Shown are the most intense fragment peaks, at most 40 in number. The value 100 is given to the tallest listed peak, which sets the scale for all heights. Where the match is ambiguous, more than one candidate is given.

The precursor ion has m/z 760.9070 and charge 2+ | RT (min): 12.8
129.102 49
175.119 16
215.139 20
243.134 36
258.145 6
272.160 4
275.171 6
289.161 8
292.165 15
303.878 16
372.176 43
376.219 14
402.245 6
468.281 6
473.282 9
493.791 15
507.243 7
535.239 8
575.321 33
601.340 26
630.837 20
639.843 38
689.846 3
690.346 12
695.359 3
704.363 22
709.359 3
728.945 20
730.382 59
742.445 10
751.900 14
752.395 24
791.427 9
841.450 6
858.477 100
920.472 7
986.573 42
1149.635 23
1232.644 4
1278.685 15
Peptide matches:
#1 LEEYKKEQAINR (0.99)
Chemical formula: C66H109N19O22
Error: -0.0 ppm
Matched intensity: 82%
Bond coverage: 11 of 11
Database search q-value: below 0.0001
Protein match: Small integral membrane protein 20 (SMIM20, Q8N5G0)
Protein positions: 33-44
Precursor neutral mass: 1519.799 Da
Stretches of unproven order: none
Interpreted peaks:
mz,ion
175.119,y1
289.161,y2
402.245,y3
473.282,y4
601.340,y5
730.382,y6
858.477,y7
986.573,y8
493.791,y8 2+
1149.635,y9
575.321,y9 2+
1278.685,y10
639.843,y10 2+
704.363,y11 2+
243.134,b2
372.176,b3
535.239,b4
791.427,b6
920.472,b7
1232.644,b10
841.450,y7-NH3
630.837,y10-H2O 2+
695.359,y11-H2O 2+
215.139,a2
507.243,a4
751.900,prec-H2O 2+
752.395,prec-NH3 2+
258.145,int(KE)
292.165,int(YK)

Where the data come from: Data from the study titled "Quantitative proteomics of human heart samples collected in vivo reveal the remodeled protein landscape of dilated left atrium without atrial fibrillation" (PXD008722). Taxonomy: Homo sapiens. The proteins had been digested by trypsin. Peptides were fragmented with HCD and the spectra were recorded on Q Exactive.